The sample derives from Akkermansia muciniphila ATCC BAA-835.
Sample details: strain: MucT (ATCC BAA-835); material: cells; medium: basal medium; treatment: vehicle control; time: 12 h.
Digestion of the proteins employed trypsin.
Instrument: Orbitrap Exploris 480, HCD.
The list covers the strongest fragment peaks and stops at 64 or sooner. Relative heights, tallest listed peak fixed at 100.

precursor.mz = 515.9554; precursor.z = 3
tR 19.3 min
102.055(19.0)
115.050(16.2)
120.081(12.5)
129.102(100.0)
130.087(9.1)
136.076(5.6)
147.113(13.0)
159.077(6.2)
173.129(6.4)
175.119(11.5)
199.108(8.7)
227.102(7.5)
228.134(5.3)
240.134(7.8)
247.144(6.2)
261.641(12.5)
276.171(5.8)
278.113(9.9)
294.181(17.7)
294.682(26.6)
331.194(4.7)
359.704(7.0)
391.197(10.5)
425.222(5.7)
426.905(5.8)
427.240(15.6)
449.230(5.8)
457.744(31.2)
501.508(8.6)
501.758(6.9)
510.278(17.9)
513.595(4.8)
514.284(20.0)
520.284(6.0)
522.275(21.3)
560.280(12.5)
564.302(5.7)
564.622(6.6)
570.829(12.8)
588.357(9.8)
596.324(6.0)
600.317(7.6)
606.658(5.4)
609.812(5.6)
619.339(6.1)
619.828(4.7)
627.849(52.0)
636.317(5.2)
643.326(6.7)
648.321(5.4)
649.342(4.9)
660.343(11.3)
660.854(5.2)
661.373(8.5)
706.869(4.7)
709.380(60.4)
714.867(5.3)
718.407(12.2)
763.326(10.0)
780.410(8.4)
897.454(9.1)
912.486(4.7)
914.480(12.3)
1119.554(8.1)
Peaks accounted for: 175.119 -> y1 | 588.357 -> y5 | 294.682 -> y5(2+) | 914.480 -> y8 | 457.744 -> y8(2+) | 514.284 -> y9(2+) | 570.829 -> y10(2+) | 627.849 -> y11(2+) | 709.380 -> y12(2+) | 897.454 -> y8-NH3 | 449.230 -> y8-NH3(2+) | 619.339 -> y11-NH3(2+) | 510.278 -> prec-NH3(3+) | 391.197 -> int(YNL) | 136.076 -> immonium Y
Candidates, best first:
#1 KYNLLPNDSGLRR: 99%
PTMs: none | Calculated monoisotopic mass: 1544.8423 Da | Cleavages seen: 7 of 12 | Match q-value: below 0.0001 | Organism: Akkermansia muciniphila | Measured neutral mass: 1544.844 Da | Order not shown by the fragments: P6-D8, S9-R12